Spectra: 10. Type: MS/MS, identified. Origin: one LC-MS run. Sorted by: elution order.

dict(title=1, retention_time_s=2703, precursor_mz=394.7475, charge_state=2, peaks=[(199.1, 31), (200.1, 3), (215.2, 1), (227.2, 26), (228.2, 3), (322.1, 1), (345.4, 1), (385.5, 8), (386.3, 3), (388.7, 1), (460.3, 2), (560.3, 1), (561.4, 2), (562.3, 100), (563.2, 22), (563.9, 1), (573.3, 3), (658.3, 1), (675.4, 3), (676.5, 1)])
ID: IIGLTGSK
Certainty: 0.85
Competing matches: something else 0.15
Matched intensity: 85%; Backbone bonds with an ion: 2 of 7
Annotation: 562.3 y(6) | 675.4 y(7) +I | 227.2 b(2) +II | 199.1 a(2) | 563.2 y(6) M+1 | 676.5 y(7) M+1

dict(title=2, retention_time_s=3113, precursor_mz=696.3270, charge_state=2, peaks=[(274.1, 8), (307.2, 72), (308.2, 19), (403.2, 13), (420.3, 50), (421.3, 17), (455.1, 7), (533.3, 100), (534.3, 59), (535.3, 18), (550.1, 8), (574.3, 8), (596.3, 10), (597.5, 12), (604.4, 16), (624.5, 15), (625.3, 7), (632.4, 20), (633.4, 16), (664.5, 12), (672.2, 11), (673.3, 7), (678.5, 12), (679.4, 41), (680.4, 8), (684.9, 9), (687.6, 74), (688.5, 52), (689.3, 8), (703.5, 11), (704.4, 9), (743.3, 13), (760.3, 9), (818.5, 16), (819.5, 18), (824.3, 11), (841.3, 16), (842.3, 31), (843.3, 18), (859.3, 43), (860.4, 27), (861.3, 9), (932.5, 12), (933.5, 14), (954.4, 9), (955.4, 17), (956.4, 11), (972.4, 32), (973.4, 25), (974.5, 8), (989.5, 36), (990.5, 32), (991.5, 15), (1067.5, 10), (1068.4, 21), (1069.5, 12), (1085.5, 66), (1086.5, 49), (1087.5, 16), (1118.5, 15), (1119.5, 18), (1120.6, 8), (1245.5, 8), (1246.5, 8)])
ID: SGEEGNDAVLIC(+57.02)K
Certainty: 0.99
Matched intensity: 65%; Backbone bonds with an ion: 11 of 12
Annotation: 307.2 y(2) +C(+57.02)K | 420.3 y(3) +I | 533.3 y(4) +L | 632.4 y(5) +V | 703.5 y(6) +A | 818.5 y(7) +D | 932.5 y(8) +N | 989.5 y(9) +G | 1118.5 y(10) +E | 624.5 y(11)^2 +E | 274.1 b(3) +SGE | 574.3 b(6) +EGN | 760.3 b(8) +DA | 859.3 b(9) +V | 972.4 b(10) +L | 1085.5 b(11) +I | 1245.5 b(12) +C(+57.02) | 672.2 b(7)-NH3 | 743.3 b(8)-NH3 | 841.3 b(9)-H2O | 842.3 b(9)-NH3 | 954.4 b(10)-H2O | 955.4 b(10)-NH3 | 1067.5 b(11)-H2O | 1068.4 b(11)-NH3 | 403.2 b(4) or y(3)-NH3 | 687.6 precursor-H2O^2 | 421.3 y(3) M+1 | 843.3 b(9)-NH3 M+1 | 860.4 b(9) M+1 | 956.4 b(10)-NH3 M+1 | 973.4 b(10) M+1 | 1069.5 b(11)-NH3 M+1 | 1086.5 b(11) M+1

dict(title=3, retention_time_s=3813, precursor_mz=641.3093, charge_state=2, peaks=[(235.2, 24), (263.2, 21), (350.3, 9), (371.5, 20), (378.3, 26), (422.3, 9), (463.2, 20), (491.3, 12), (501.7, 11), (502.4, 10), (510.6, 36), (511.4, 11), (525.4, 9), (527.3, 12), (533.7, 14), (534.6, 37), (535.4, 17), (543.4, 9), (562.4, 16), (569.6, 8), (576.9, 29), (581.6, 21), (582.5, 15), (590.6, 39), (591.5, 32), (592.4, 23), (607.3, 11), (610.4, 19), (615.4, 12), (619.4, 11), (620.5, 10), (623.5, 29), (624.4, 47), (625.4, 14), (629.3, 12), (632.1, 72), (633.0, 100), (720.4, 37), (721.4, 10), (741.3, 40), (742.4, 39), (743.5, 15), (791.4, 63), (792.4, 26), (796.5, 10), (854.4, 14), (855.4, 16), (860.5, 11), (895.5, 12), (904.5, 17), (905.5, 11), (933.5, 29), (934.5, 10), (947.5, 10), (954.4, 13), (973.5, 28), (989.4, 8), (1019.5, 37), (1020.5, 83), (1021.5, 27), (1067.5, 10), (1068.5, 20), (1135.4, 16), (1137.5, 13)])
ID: VYDIAQDC(+57.02)GIK
Certainty: 0.99
Matched intensity: 32%; Backbone bonds with an ion: 5 of 10
Annotation: 720.4 y(6) | 791.4 y(7) +A | 904.5 y(8) +I | 1019.5 y(9) +D | 510.6 y(9)^2 | 263.2 b(2) +VY | 378.3 b(3) +D | 491.3 b(4) +I | 562.4 b(5) +A | 1135.4 b(10) | 947.5 b(8)-H2O | 235.2 a(2) | 350.3 a(3) | 463.2 a(4) | 632.1 precursor-H2O^2 | 721.4 y(6) M+1 | 792.4 y(7) M+1 | 905.5 y(8) M+1

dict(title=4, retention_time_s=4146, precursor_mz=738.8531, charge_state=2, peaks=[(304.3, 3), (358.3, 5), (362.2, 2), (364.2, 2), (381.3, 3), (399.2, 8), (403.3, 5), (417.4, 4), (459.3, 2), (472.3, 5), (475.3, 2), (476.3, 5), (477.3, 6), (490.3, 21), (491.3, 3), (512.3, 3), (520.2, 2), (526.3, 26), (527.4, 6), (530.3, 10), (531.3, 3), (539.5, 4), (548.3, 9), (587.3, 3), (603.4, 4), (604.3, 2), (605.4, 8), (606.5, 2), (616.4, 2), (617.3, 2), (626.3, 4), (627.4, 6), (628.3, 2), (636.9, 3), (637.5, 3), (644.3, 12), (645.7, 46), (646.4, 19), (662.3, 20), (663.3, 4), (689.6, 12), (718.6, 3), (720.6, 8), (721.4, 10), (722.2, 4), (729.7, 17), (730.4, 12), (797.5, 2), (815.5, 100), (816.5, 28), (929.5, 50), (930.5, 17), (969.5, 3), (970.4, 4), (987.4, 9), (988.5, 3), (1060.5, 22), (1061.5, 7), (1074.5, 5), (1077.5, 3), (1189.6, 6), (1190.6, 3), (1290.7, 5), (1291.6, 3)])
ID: SVTEMNPDLSVER
Certainty: 0.99
Matched intensity: 72%; Backbone bonds with an ion: 9 of 12
Annotation: 304.3 y(2) +ER | 403.3 y(3) +V | 490.3 y(4) +S | 603.4 y(5) +L | 815.5 y(7) +PD | 929.5 y(8) +N | 1060.5 y(9) +M | 1189.6 y(10) +E | 1290.7 y(11) +T | 645.7 y(11)^2 | 417.4 b(4) | 548.3 b(5) +M | 662.3 b(6) +N | 987.4 b(9) +PDL | 1074.5 b(10) +S | 472.3 y(4)-H2O | 797.5 y(7)-H2O | 399.2 b(4)-H2O | 530.3 b(5)-H2O | 644.3 b(6)-H2O | 969.5 b(9)-H2O | 970.4 b(9)-NH3 | 729.7 precursor-H2O^2 | 491.3 y(4) M+1 | 531.3 b(5)-H2O M+1 | 604.3 y(5) M+1 | 663.3 b(6) M+1 | 816.5 y(7) M+1 | 930.5 y(8) M+1 | 988.5 b(9) M+1 | 1061.5 y(9) M+1 | 1190.6 y(10) M+1 | 1291.6 y(11) M+1

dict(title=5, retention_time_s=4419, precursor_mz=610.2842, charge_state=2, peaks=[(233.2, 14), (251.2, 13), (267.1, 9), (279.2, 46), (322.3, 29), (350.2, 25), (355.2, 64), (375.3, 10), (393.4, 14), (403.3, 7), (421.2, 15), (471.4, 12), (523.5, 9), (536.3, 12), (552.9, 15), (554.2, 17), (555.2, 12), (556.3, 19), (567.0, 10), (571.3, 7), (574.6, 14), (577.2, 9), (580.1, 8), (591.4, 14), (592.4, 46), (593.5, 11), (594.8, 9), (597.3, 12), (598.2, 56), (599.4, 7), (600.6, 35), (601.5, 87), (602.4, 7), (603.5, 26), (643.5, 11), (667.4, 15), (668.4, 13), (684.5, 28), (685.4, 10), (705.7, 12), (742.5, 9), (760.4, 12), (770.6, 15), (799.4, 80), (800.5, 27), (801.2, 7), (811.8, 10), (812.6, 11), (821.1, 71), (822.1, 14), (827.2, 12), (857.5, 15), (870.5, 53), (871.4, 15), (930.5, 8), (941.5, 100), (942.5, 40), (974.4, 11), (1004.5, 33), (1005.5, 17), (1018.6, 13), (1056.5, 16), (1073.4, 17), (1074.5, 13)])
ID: YDAADQYFVK
Certainty: 0.99
Matched intensity: 50%; Backbone bonds with an ion: 8 of 9; Species: Magallana gigas
Annotation: 393.4 y(3) +FVK | 556.3 y(4) +Y | 684.5 y(5) +Q | 799.4 y(6) +D | 870.5 y(7) +A | 941.5 y(8) +A | 471.4 y(8)^2 | 279.2 b(2) +YD | 350.2 b(3) +A | 421.2 b(4) +A | 536.3 b(5) +D | 827.2 b(7) +QY | 974.4 b(8) +F | 1073.4 b(9) +V | 375.3 y(3)-H2O | 667.4 y(5)-NH3 | 403.3 b(4)-H2O | 251.2 a(2) | 1056.5 y(9) or b(9)-NH3 | 601.5 precursor-H2O^2 | 685.4 y(5) M+1 | 800.5 y(6) M+1 | 871.4 y(7) M+1 | 942.5 y(8) M+1 | 1074.5 b(9) M+1

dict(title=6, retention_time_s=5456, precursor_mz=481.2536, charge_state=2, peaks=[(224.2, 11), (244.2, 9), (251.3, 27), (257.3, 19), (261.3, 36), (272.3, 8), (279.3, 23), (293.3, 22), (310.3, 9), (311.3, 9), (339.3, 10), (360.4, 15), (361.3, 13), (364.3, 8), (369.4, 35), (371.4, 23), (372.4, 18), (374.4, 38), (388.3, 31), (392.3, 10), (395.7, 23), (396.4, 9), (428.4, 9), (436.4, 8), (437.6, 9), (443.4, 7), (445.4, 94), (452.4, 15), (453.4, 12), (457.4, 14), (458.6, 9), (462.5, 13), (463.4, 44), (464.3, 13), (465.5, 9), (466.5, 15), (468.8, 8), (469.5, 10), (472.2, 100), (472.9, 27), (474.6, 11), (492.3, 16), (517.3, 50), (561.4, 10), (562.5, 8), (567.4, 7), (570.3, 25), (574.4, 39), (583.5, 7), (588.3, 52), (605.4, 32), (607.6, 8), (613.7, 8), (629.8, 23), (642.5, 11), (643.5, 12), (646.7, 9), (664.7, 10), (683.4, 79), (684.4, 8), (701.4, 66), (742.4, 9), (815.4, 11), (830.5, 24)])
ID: (-17.03)-QLYEALNK
Certainty: 0.99
Matched intensity: 49%; Backbone bonds with an ion: 6 of 7
Annotation: 261.3 y(2) +NK | 374.4 y(3) +L | 445.4 y(4) +A | 574.4 y(5) +E | 369.4 y(6)^2 +Y | 388.3 b(3) +(-17.03)-QLY | 517.3 b(4) +E | 588.3 b(5) +A | 701.4 b(6) +L | 815.4 b(7) +N | 244.2 y(2)-NH3 | 570.3 b(5)-H2O | 683.4 b(6)-H2O | 472.2 precursor-H2O^2

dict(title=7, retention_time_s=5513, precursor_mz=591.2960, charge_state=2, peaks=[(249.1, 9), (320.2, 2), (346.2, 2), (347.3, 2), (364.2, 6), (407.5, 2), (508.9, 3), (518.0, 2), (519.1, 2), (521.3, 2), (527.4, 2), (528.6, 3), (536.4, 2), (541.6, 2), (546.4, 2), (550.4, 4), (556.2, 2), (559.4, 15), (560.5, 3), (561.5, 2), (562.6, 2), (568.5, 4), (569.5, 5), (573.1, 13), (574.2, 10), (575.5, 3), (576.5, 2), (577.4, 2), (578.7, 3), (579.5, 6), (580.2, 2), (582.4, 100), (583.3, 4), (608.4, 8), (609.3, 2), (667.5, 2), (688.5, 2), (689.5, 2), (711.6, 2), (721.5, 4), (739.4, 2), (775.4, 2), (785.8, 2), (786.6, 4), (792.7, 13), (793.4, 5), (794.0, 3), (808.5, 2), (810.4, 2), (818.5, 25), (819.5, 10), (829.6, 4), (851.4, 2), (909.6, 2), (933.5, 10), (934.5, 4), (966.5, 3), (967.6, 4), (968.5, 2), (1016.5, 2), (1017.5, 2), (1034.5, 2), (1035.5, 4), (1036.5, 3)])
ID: M(+15.99)TDPISNFIK
Certainty: 0.99
Matched intensity: 54%; Backbone bonds with an ion: 8 of 9
Annotation: 521.3 y(4) | 608.4 y(5) +S | 721.5 y(6) +I | 818.5 y(7) +P | 933.5 y(8) +D | 1034.5 y(9) +T | 518.0 y(9)^2 | 249.1 b(2) +M(+15.99)T | 364.2 b(3) +D | 775.4 b(7) | 1035.5 b(9) +FI | 346.2 b(3)-H2O | 582.4 precursor-H2O^2 | 609.3 y(5) M+1 | 819.5 y(7) M+1 | 934.5 y(8) M+1 | 1036.5 b(9) M+1

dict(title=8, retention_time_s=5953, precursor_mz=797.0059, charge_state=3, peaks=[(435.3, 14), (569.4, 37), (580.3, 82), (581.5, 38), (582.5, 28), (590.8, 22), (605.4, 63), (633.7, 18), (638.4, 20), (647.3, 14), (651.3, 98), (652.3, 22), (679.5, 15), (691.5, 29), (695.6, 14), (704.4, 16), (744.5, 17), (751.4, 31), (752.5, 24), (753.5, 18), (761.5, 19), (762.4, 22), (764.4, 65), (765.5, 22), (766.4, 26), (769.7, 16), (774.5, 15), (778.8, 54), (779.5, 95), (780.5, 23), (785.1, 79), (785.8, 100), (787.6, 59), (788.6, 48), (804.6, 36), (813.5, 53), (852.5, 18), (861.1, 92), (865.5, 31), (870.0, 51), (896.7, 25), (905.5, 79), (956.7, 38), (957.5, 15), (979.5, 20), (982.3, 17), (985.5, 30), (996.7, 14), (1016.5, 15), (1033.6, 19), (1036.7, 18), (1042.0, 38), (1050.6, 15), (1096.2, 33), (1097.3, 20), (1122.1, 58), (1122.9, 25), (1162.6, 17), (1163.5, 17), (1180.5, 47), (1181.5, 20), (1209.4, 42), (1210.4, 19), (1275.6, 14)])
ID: EGIC(+57.02)GSC(+57.02)SMNIGGSNTLAC(+57.02)LC(+57.02)K
Certainty: 0.90
Matched intensity: 50%; Backbone bonds with an ion: 13 of 21
Annotation: 580.3 y(4) | 651.3 y(5) +A | 764.4 y(6) +L | 865.5 y(7) +T | 979.5 y(8) +N | 1180.5 y(11) +GGS | 590.8 y(11)^2 | 647.3 y(12)^2 +I | 704.4 y(13)^2 +N | 769.7 y(14)^2 +M | 982.3 b(9) | 1096.2 b(10) +N | 1209.4 b(11) +I | 605.4 b(11)^2 | 633.7 b(12)^2 +G | 870.0 b(17)^2 | 905.5 b(18)^2 +A | 985.5 b(19)^2 +C(+57.02) | 1042.0 b(20)^2 +L | 1122.1 b(21)^2 +C(+57.02) | 861.1 b(17)-H2O^2 | 813.5 y(15)^2 or b(16)^2 | 652.3 y(5) M+1 | 765.5 y(6) M+1 | 1097.3 b(10) M+1 | 1181.5 y(11) M+1 | 1210.4 b(11) M+1

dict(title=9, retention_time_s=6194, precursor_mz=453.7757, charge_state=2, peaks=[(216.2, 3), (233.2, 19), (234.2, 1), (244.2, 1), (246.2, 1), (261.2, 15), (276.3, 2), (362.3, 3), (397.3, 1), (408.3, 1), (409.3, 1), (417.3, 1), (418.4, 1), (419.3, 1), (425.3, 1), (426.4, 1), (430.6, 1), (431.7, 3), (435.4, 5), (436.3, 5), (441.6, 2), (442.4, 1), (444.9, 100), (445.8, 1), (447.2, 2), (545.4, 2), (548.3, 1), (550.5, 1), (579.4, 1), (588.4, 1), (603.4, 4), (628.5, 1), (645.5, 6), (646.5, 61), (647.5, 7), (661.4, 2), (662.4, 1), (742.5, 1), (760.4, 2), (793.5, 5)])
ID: LFTWIVK
Certainty: 0.99
Matched intensity: 79%; Backbone bonds with an ion: 4 of 6
Annotation: 545.4 y(4) | 646.5 y(5) +T | 793.5 y(6) +F | 261.2 b(2) +LF | 362.3 b(3) +T | 661.4 b(5) +WI | 233.2 a(2) | 444.9 precursor-H2O^2 | 647.5 y(5) M+1

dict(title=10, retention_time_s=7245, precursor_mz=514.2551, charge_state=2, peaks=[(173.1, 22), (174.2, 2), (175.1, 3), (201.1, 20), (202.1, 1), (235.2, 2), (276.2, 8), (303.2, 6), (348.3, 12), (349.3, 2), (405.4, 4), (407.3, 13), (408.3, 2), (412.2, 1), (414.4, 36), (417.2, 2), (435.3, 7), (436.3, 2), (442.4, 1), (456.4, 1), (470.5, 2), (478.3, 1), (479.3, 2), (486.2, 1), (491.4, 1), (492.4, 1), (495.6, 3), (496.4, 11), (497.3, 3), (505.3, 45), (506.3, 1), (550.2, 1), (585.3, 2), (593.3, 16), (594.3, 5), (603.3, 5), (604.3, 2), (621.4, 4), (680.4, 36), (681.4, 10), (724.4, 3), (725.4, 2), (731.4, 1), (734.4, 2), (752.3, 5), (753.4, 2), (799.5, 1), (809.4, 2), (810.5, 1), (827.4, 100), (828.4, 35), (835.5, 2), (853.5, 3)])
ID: SLFSWMTR
Certainty: 0.99
Matched intensity: 87%; Backbone bonds with an ion: 6 of 7
Annotation: 175.1 y(1) +R | 276.2 y(2) +T | 407.3 y(3) +M | 593.3 y(4) +W | 680.4 y(5) +S | 827.4 y(6) +F | 414.4 y(6)^2 | 201.1 b(2) +SL | 348.3 b(3) +F | 435.3 b(4) +S | 621.4 b(5) +W | 752.3 b(6) +M | 853.5 b(7) +T | 809.4 y(6)-H2O | 417.2 b(4)-H2O | 603.3 b(5)-H2O | 173.1 a(2) | 724.4 a(6) | 505.3 precursor-H2O^2 | 408.3 y(3) M+1 | 436.3 b(4) M+1 | 594.3 y(4) M+1 | 604.3 b(5)-H2O M+1 | 681.4 y(5) M+1 | 753.4 b(6) M+1 | 828.4 y(6) M+1

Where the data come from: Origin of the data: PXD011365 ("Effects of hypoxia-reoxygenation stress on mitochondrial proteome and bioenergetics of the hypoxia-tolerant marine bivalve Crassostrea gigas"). Source organism: Magallana gigas. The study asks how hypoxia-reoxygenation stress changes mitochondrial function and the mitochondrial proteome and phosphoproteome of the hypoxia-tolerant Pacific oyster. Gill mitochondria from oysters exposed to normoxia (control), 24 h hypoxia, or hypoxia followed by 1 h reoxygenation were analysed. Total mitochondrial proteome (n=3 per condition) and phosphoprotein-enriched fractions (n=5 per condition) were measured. Conditions of this sample: material: gill mitochondria; extract: phosphoprotein-enriched mitochondrial proteins. Peptides were produced with trypsin as the protease. Spectra were acquired by CID fragmentation. Low-resolution MS/MS; allow 0.5 m/z on fragment masses.